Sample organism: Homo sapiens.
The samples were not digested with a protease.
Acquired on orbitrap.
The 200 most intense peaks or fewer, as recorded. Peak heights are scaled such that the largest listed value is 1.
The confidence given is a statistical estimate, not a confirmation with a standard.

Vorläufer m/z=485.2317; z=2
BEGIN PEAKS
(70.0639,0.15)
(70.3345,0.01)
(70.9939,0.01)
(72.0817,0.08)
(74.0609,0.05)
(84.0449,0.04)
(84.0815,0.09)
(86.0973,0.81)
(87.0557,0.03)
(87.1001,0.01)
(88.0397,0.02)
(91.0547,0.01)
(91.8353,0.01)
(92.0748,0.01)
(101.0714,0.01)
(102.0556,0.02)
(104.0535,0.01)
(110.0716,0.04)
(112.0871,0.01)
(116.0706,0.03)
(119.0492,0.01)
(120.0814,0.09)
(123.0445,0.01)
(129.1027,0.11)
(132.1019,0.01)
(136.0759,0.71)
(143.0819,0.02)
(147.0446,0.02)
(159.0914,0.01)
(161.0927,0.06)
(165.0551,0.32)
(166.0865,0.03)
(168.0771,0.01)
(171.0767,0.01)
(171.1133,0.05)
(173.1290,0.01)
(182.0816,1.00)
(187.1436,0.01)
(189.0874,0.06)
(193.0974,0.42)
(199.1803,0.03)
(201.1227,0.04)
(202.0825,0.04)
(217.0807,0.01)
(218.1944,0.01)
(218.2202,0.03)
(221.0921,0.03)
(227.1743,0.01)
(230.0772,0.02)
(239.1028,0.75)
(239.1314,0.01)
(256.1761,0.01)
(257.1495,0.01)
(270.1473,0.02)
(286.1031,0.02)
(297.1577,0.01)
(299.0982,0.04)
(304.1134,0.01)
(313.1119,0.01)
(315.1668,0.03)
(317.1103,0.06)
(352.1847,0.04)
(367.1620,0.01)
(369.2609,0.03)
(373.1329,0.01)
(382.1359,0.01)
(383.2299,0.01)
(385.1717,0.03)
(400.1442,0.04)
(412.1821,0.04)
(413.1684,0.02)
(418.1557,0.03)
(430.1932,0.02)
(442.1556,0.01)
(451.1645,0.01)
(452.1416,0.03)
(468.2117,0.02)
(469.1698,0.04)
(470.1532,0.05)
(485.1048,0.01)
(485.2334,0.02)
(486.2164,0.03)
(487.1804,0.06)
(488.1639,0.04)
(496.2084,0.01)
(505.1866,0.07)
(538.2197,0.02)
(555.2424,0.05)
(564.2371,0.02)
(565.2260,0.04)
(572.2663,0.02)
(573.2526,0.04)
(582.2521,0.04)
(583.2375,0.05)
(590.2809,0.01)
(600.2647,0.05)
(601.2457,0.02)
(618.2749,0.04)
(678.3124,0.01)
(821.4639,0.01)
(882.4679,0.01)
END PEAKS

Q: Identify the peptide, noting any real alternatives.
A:
1. STDNSLLGY, probability 99%

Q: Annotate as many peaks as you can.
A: 182.0816 y1+, 86.0973 imm L/I, 239.1028 y2+, 136.0759 imm Y, 505.1866 b5+, 189.0874 b2+, 317.1103 internal DNS, 487.1804 b5-H2O+, 161.0927 a2+, 171.1133 internal LG, 600.2647 b6-H2O+, 74.0609 imm T, 299.0982 internal DNS-H2O, 202.0825 internal NS, 352.1847 y3+, 201.1227 internal SL, 400.1442 b4-H2O+, 488.1639 b5-NH3+, 618.2749 b6+, 315.1668 internal NSL, 199.1803 internal LL-CO, 221.0921 y2-H2O+, 418.1557 b4+, 87.0557 imm N, 601.2457 b6-NH3+, 485.2334 parent++, 430.1932 internal DNSL, 88.0397 imm D, 230.0772 internal DN, 286.1031 b3-H2O+, 173.1290 internal SL-CO, 304.1134 b3+, 590.2809 a6+, 227.1743 internal LL, 171.0767 b2-H2O+, 217.0807 internal TD, 297.1577 internal NSL-H2O, 87.1001 imm L/I isotope

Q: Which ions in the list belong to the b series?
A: b2, b3, b4, b5 and b6.

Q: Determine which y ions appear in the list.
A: y1, y2 and y3.

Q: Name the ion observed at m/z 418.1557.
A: The peak at m/z 418.1557 is assigned to b4+, which represents the first 4 residues (STDN), charge 1+.